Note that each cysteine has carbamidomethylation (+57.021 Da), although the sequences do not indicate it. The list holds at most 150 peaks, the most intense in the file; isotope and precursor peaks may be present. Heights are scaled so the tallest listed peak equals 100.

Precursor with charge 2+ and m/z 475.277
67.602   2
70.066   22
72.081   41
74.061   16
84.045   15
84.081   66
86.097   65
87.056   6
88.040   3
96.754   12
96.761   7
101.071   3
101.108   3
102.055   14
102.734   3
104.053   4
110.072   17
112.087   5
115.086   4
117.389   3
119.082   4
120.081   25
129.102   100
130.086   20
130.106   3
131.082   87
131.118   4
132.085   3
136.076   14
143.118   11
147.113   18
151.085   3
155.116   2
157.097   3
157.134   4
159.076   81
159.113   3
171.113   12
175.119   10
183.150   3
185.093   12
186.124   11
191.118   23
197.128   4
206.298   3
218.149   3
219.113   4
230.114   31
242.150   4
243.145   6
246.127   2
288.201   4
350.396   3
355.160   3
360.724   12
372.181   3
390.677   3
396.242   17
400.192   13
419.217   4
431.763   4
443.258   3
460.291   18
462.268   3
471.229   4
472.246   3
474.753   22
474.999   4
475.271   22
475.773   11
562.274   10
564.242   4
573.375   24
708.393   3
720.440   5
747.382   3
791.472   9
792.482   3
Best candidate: SAAFLANKK
Estimated probability: 99%
Also possible: none
Mods: none
Molecular formula: C43H72N12O12
Theoretical neutral mass: 948.5393 Da
Intensity explained: 61%
Cleavages seen: 6 of 8
Source protein: Maestro heat-like repeat-containing protein family member 1 (TRIADDRAFT_52558, B3RJ38)
Protein positions: 522-530
Precursor neutral mass: 948.539 Da
Marked peaks: Imm-K-NH3 = 84.08 | Imm-L/I = 86.10 | Imm-N = 87.06 | Imm-K = 101.11 | Imm-F = 120.08 | y1-H2O = 129.10 | y1-NH3 = 130.09 | y1-H2O 13C = 130.11 | a2 = 131.08 | a2 13C = 132.09 | y1 = 147.11 | b2 = 159.08 | internal AF-CO = 191.12 | internal AF = 219.11 | b3 = 230.11 | internal NK = 243.15 | y6++ = 360.72 | y7++ = 396.24 | y8++ = 431.76 | y4-NH3 = 443.26 | y4 = 460.29 | y5 = 573.38 | y6 = 720.44 | y7 = 791.47 | y7 13C = 792.48

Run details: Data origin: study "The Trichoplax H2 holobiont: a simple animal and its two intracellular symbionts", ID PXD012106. Organism(s): Trichoplax sp. H2. Sample conditions: material: whole animals. The proteins were cleaved with trypsin. The spectra come from Q Exactive, and fragmentation was by HCD.